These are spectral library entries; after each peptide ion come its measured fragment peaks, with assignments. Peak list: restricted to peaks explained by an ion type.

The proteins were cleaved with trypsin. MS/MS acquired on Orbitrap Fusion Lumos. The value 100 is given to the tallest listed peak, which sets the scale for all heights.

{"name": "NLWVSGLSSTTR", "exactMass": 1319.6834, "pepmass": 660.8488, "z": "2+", "data": {"159.091": [46, "imm(W)"], "175.119": [6, "y1"], "200.139": [47, "a2"], "228.134": [19, "b2"], "258.161": [13, "internal WV-CO"], "276.166": [1, "y2"], "286.155": [5, "internal WV"], "300.171": [3, "internal LW"], "397.186": [3, "b3-NH3"], "414.213": [37, "b3"], "464.245": [4, "y4"], "513.282": [3, "b4"], "551.278": [12, "y5"], "664.362": [5, "y6"], "721.383": [24, "y7"], "790.398": [7, "y8-H2O"], "808.414": [100, "y8"], "889.470": [5, "y9-H2O"], "907.482": [80, "y9"], "1075.542": [4, "y10-H2O"], "1093.561": [52, "y10"]}}
Est. probability: 0.99

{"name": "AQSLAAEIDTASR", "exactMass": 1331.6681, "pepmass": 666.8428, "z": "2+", "data": {"173.128": [8, "internal SL-CO"], "175.118": [7, "y1"], "183.076": [23, "b2-NH3"], "200.103": [39, "b2"], "201.123": [7, "internal SL"], "217.081": [7, "internal DT"], "254.148": [5, "internal SLA-H2O"], "269.124": [25, "b3-H2O"], "270.107": [4, "b3-NH3"], "272.159": [8, "internal SLA"], "287.134": [24, "b3"], "343.197": [4, "internal SLAA"], "382.209": [6, "b4-H2O"], "383.192": [5, "b4-NH3"], "400.220": [3, "b4"], "434.235": [31, "y4"], "454.229": [4, "b5-NH3"], "549.263": [17, "y5"], "662.347": [29, "y6"], "791.388": [38, "y7"], "862.425": [75, "y8"], "933.462": [100, "y9"], "1046.544": [29, "y10"], "1115.563": [8, "y11-H2O"], "1133.577": [89, "y11"]}}
Est. probability: 0.99

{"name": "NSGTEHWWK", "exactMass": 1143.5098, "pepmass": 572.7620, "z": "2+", "data": {"110.071": [14, "imm(H)"], "129.102": [33, "y1-H2O"], "130.086": [27, "y1-NH3"], "147.113": [55, "y1"], "159.091": [23, "imm(W)"], "174.087": [47, "a2"], "202.082": [39, "b2"], "324.146": [17, "internal HW"], "333.192": [46, "y2"], "519.271": [48, "y3"], "626.250": [14, "b6"], "656.330": [38, "y4"], "785.371": [22, "y5"], "812.332": [12, "b7"], "886.419": [31, "y6"], "925.424": [10, "y7-H2O"], "943.441": [100, "y7"], "1012.461": [19, "y8-H2O"], "1030.471": [74, "y8"]}}
Est. probability: 0.99